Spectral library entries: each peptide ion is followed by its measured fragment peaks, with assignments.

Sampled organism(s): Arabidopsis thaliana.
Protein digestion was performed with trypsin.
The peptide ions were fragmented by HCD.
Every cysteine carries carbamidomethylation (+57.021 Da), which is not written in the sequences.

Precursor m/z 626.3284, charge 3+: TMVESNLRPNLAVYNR
157.096 229
175.119 104 y(1)
201.123 35 VE-CO internal
203.102 34
205.100 326 a(2)
229.119 32 VE internal
233.095 251 b(2)
242.150 33
262.085 37
272.133 27 y(2)-NH3
330.664 30
332.163 42 b(3)
399.091 72
437.713 28
452.218 29
530.444 28
572.837 46
575.305 35
607.278 28
608.347 27 y(10)++
628.351 93
731.872 32
760.400 37
769.356 43
774.052 34
813.938 31 y(14)-H2O++
839.406 34
946.512 65 y(8)
1010.507 53 b(9)-H2O
1023.512 31
1046.607 59
1101.584 26
1145.676 420
1329.726 69 y(11)
1416.770 414 y(12)
1527.822 45
1545.812 383 y(13)
1627.849 66 y(14)-NH3
1644.882 999 y(14)
1775.923 35 y(15)
Probability correct: 0.99